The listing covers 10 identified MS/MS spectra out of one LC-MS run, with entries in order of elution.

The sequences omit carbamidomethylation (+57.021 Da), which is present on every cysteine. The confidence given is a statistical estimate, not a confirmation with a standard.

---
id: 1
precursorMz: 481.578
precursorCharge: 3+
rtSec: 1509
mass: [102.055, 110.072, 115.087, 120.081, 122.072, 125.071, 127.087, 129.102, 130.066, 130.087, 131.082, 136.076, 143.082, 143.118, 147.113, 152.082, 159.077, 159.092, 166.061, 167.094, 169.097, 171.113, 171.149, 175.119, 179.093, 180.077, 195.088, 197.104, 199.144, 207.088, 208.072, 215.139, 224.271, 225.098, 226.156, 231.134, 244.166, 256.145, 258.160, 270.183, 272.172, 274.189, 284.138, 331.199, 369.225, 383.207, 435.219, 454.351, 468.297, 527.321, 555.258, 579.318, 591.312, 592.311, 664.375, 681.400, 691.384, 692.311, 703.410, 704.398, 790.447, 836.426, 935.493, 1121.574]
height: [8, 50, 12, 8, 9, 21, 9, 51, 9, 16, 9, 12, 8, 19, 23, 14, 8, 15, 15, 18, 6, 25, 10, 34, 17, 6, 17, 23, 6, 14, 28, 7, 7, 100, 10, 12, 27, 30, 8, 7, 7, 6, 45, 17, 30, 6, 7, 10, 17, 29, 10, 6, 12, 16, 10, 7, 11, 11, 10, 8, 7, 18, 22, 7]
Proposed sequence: SHPWVGDHPVSPK
Certainty: firm, 99%
Mods: none
Formula: C66H95N19O18
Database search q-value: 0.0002
Observed mass: 1441.712 Da
Order taken from the database: S1-H2, G6-D7, P9-V10
Explained peaks:
225.10	b2
129.10	y1-18
110.07	imm. H
527.32	y5
244.17	y2
147.11	y1
197.10	a2
935.49	y9
836.43	y8
331.20	y3
130.09	y1-17
159.09	imm. W
207.09	b2-18
692.31	PWVGDH internal
664.38	y6
226.16	y2-18
555.26	PWVGD internal
1121.57	y10
383.21	PWV internal

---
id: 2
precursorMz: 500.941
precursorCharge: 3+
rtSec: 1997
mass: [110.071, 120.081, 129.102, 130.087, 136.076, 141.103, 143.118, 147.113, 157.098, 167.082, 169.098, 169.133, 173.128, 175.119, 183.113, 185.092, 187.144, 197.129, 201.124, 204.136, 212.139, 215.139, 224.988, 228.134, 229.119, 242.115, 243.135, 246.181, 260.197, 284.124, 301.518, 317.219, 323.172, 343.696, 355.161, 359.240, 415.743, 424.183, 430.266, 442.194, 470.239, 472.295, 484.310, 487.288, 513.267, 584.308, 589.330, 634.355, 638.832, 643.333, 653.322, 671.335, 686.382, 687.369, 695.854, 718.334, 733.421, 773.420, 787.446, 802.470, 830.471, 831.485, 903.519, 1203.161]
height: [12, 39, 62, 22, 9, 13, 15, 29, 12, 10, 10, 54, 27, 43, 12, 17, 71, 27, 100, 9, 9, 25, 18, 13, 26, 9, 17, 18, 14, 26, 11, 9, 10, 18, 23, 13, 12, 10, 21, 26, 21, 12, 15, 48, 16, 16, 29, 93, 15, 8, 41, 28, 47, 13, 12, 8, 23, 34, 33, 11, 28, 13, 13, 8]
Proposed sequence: KTPADASPVFGPSVK
Certainty: firm, 99%
Mods: none
Formula: C68H109N17O21
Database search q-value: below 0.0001
Observed mass: 1499.801 Da
Order taken from the database: K1-D5, P12-S13
Explained peaks:
634.36	y6
129.10	y1-18
487.29	y5
653.32	b7-18
120.08	imm. F
147.11	y1
830.47	y8
671.34	b7
442.19	PADAS internal
284.12	PAD internal
733.42	y7
355.16	PADA internal
130.09	y1-17
430.27	y4
246.18	y2
584.31	b6
513.27	b5
415.74	y8^2+
212.14	b2-18
242.12	GPS internal

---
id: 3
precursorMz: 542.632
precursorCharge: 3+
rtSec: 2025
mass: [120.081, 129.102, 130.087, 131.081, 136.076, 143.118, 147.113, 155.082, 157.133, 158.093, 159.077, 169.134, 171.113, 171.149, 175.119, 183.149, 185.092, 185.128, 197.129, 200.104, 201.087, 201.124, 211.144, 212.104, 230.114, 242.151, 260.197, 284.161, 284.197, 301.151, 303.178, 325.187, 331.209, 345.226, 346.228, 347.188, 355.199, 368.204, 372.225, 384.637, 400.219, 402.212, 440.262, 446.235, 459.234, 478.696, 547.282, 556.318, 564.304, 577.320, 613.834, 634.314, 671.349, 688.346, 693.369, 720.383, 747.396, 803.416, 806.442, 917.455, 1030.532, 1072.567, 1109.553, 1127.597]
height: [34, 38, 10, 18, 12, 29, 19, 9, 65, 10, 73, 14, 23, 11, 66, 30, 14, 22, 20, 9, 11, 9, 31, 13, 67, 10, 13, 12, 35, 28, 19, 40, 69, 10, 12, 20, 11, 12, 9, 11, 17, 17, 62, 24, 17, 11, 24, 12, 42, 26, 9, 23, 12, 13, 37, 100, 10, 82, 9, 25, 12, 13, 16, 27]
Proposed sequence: TGAAVVPLNPEHPPAR
Certainty: firm, 99%
Mods: none
Formula: C72H116N22O21
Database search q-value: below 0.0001
Observed mass: 1624.874 Da
Order taken from the database: T1-G2, P7-L8, P10-E11, P13-A15
Explained peaks:
803.42	y7
159.08	b2
230.11	b3
175.12	y1
440.26	y4
564.30	y10^2+
325.19	PLN internal
301.15	b4
1127.60	y10
577.32	y5
917.46	y8
131.08	a2
459.23	y8^2+
402.21	y7^2+
400.22	b5
212.10	b3-18
688.35	PLNPEH internal
158.09	y1-17
242.15	AAV internal
200.10	GAA internal
372.23	a5
806.44	b9-17
613.83	y11^2+

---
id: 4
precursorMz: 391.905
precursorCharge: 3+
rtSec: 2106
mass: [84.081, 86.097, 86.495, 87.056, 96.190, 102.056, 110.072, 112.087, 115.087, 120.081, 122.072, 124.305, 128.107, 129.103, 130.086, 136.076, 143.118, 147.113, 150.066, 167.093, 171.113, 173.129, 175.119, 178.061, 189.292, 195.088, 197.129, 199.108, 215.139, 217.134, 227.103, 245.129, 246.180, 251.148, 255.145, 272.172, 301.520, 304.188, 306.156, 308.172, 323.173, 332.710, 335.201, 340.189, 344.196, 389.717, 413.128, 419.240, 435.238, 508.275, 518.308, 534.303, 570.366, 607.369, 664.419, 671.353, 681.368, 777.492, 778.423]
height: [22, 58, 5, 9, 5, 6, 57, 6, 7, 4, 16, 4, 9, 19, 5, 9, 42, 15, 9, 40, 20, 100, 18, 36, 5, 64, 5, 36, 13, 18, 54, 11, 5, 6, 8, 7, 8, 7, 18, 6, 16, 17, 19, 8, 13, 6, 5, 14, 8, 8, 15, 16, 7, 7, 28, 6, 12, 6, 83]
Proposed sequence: VAPEIPAHIVK
Certainty: firm, 99%
Mods: none
Formula: C55H92N14O14
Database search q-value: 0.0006
Observed mass: 1172.693 Da
Order taken from the database: V1-A2, P3-E4, P6-I9
Explained peaks:
86.10	imm. L/I
110.07	imm. H
143.12	a2
664.42	y6
84.08	imm. K-17
171.11	b2
129.10	y1-18
335.20	y9^3+
306.16	PAH internal
332.71	y6^2+
147.11	y1
518.31	PAHIV internal
419.24	IPAH internal
340.19	PEI internal
508.28	PEIPA internal
777.49	y7
102.06	imm. E
246.18	y2
130.09	y1-17
Probable second peptide in the scan: SIGHPFVYPR (3+), giving y1 175.12, y2 272.17, y3 435.24, y4 534.30, y5 681.37, y6 778.42

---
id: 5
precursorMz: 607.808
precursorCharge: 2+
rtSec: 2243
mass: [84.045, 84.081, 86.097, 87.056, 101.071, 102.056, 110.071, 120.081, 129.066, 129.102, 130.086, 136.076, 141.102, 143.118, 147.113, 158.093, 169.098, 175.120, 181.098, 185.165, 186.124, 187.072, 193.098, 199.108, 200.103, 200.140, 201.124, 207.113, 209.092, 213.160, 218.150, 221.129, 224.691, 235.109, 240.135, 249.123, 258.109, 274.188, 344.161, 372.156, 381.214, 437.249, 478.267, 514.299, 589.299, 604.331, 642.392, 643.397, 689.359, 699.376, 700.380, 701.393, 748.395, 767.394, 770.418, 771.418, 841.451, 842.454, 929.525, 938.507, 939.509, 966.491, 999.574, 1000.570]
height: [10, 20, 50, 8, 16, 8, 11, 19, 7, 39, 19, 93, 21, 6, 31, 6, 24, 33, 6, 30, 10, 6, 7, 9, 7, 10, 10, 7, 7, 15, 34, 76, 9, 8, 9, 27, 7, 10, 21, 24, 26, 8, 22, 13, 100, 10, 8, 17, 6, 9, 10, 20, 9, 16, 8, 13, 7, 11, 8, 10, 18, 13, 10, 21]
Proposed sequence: TFAQYGESLAK
Certainty: firm, 99%
Mods: none
Formula: C55H83N13O18
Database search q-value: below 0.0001
Observed mass: 1213.601 Da
Order taken from the database: T1-F2, A3-Q4, G6-L9
Explained peaks:
136.08	imm. Y
221.13	a2
86.10	imm. L/I
129.10	y1-18
218.15	y2
147.11	y1
249.12	b2
84.08	imm. K-17
130.09	y1-17
120.08	imm. F
767.39	y7
101.07	imm. Q
966.49	y9
84.05	imm. E-18
604.33	y6
200.14	y2-18
201.12	y2-17
102.06	imm. E

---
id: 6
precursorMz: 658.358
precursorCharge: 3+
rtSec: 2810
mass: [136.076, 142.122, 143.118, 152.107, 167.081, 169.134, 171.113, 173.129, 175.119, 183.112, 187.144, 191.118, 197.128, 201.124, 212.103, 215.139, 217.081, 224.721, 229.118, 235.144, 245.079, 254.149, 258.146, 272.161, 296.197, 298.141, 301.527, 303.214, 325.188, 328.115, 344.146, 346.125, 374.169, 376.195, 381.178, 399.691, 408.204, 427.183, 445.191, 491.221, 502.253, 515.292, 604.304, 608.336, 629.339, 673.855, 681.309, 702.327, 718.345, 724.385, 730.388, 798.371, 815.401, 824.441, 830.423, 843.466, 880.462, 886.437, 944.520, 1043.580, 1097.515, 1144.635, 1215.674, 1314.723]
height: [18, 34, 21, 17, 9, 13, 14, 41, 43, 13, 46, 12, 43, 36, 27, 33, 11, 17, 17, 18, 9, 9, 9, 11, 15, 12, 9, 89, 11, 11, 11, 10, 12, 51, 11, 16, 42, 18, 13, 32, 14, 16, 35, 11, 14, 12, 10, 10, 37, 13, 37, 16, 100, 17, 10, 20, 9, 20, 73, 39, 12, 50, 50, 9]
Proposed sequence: LTVEDTVATVTLTNPDKR
Certainty: firm, 99%
Mods: none
Formula: C84H145N23O31
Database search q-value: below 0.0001
Observed mass: 1972.052 Da
Order taken from the database: L1-T2, E4-T6, P15-D16
Explained peaks:
303.21	y2
944.52	y8
1215.67	y11
1144.64	y10
187.14	a2
175.12	y1
197.13	b2-18
1043.58	y9
730.39	y6
215.14	b2
843.47	y7
515.29	y4
296.20	b3-18
629.34	y5
445.19	TVED internal
608.34	y11^2+
344.15	VED internal
328.12	EDT-18 internal
272.16	TVA internal
830.42	y15^2+
346.13	EDT internal
258.15	y4^2+
1314.72	y12
254.15	TVA-18 internal

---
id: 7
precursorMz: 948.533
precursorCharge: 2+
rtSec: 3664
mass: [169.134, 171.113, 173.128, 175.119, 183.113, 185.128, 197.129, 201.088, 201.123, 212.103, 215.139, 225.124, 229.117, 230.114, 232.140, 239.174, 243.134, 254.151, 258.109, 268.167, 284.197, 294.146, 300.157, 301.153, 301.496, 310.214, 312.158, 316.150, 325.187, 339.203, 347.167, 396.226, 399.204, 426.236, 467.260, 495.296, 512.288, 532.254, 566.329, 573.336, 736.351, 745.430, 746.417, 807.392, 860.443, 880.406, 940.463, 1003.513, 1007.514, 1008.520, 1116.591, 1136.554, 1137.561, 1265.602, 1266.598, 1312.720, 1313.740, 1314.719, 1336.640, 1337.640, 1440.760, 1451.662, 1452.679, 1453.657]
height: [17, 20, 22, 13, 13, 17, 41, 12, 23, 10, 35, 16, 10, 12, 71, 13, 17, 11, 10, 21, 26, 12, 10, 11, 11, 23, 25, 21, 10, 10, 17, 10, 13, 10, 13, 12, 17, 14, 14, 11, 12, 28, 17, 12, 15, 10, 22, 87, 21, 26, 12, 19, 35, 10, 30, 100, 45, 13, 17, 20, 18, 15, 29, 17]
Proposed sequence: VALATGAPVIPVAMIDTEK
Certainty: good, 90%
Mods: none
Formula: C85H146N20O26S
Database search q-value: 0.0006
Observed mass: 1895.051 Da
Order taken from the database: V1-A2, A4-A7, P8-V9, P11-V12, M14-K19
Explained peaks:
1312.72	y12
1003.51	y9
284.20	b3
310.21	PVI internal
268.17	APV internal
171.11	b2
512.29	PVAMI internal
566.33	b7-18
399.20	PVAM internal
1116.59	y10
807.39	y7
495.30	b6-18
736.35	y6
230.11	ATG internal
301.15	ATGA internal
212.10	ATG-18 internal
325.19	GAPV internal
Probable second peptide in the scan: ELSLDAEEFDTALIDGR (2+), giving y1 175.12, y2 232.14, b2 243.13, y3 347.17, y5 573.34, y8 860.44, y9 1007.51, y10 1136.55, y11 1265.60, y12 1336.64, y13 1451.66

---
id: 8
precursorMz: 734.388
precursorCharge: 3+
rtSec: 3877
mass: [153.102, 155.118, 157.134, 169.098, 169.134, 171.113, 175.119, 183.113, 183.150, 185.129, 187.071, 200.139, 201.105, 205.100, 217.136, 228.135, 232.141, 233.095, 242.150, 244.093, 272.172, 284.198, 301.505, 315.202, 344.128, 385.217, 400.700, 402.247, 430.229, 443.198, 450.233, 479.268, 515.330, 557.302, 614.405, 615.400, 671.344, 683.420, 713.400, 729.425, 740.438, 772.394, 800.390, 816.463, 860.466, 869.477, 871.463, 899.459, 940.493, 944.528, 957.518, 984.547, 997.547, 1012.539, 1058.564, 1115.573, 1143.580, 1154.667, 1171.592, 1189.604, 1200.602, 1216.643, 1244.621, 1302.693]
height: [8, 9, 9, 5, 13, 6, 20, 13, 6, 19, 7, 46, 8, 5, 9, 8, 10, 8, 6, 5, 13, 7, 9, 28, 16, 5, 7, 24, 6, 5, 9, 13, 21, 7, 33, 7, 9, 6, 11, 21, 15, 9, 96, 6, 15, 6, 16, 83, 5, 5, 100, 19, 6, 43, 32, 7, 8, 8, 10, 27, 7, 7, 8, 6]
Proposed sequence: RVETAGGEVIMTPMDVLGLGR
Certainty: firm, 99%
Mods: none
Formula: C93H161N27O30S2
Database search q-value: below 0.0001
Observed mass: 2200.142 Da
Order taken from the database: R1-E3, T4-A5, G18-L19
Explained peaks:
957.52	y9
800.39	b8
899.46	b9
1012.54	b10
614.41	y6
1058.56	y10
1189.60	y11
402.25	y4
515.33	y5
729.43	y7
175.12	y1
984.55	a10
871.46	a9
344.13	PMD internal
860.47	y8
479.27	y9^2+
232.14	y2
1171.59	y11-18
772.39	a8
450.23	b9^2+
671.34	b7
228.14	GLG internal
233.10	MT internal
1244.62	b12
1143.58	b11
557.30	b5
400.70	b8^2+
1216.64	a12
284.20	LGL internal
187.07	GE internal
171.11	LG internal
1302.69	y12
940.49	y9-17
443.20	PMDV internal
205.10	MT-28 internal
385.22	b3
244.09	GGE internal

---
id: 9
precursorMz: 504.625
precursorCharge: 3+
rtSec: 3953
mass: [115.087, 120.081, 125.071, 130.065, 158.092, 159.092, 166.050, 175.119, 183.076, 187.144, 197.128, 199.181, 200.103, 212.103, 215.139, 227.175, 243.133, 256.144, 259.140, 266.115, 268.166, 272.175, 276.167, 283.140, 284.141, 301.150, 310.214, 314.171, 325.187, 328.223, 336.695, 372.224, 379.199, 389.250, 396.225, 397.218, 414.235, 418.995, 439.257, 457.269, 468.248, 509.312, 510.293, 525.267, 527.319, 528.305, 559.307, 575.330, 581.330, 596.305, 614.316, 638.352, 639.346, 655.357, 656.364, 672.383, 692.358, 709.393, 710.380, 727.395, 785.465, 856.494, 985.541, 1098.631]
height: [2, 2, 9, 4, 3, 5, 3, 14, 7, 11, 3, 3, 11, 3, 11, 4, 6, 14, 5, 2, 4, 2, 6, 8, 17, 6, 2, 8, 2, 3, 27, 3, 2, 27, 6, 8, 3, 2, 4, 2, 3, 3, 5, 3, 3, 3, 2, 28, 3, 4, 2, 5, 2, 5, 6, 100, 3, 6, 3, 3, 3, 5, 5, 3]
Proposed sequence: AQTLIEALPWLTR
Certainty: firm, 99%
Mods: none
Formula: C70H114N18O19
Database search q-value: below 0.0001
Observed mass: 1510.853 Da
Order taken from the database: A1-Q2
Explained peaks:
672.38	y5
575.33	y4
336.70	y5^2+
389.25	y3
284.14	PW internal
175.12	y1
256.14	PW-28 internal
200.10	b2
187.14	TL-28 internal
215.14	TL internal
314.17	IEA internal
283.14	b3-18
183.08	b2-17
396.23	b4-18
301.15	b3
243.13	IE internal
656.36	b6
276.17	y2
709.39	b7-18
159.09	imm. W
638.35	b6-18
510.29	b5-17
259.14	y2-17
985.54	y8
655.36	y5-17
227.18	LI internal
197.13	TL-18 internal
785.47	y6
199.18	LI-28 internal
372.22	y3-17
527.32	b5
328.22	TLI internal
414.24	b4
158.09	y1-17
1098.63	y9
727.40	b7
509.31	b5-18
457.27	TLIE internal
310.21	TLI-18 internal

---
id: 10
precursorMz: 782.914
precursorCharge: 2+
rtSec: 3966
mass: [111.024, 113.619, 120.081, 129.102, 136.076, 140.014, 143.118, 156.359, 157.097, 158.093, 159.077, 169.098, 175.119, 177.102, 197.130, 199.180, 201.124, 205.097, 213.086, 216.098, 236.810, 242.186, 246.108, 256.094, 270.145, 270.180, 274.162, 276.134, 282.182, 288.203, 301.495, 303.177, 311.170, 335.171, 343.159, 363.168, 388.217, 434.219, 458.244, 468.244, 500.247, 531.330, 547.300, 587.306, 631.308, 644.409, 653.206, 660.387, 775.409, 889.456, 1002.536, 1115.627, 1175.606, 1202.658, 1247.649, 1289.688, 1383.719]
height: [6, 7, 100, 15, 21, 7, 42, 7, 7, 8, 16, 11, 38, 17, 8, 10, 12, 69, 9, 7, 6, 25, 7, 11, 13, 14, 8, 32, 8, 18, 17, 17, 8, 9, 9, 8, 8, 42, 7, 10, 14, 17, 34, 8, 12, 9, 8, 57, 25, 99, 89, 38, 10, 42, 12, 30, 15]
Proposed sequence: FGASSLLNDLLMQR
Certainty: firm, 99%
Mods: none
Formula: C68H113N19O21S
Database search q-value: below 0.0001
Observed mass: 1563.813 Da
Order taken from the database: F1-G2
Explained peaks:
120.08	imm. F
889.46	y7
1002.54	y8
205.10	b2
660.39	y5
434.22	y3
1202.66	y10
1115.63	y9
175.12	y1
547.30	y4
276.13	b3
1289.69	y11
775.41	y6
177.10	a2
303.18	y2
159.08	AS internal
201.12	SL internal
343.16	LND internal
335.17	a4
363.17	b4
158.09	y1-17
246.11	ASS internal
216.10	GAS internal

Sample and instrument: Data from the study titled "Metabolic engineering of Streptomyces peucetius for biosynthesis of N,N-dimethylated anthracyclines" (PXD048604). The biological material was derived from Streptomyces peucetius subsp. caesius. Proteins were digested with trypsin. Instrument and fragmentation method: Q Exactive HF, HCD.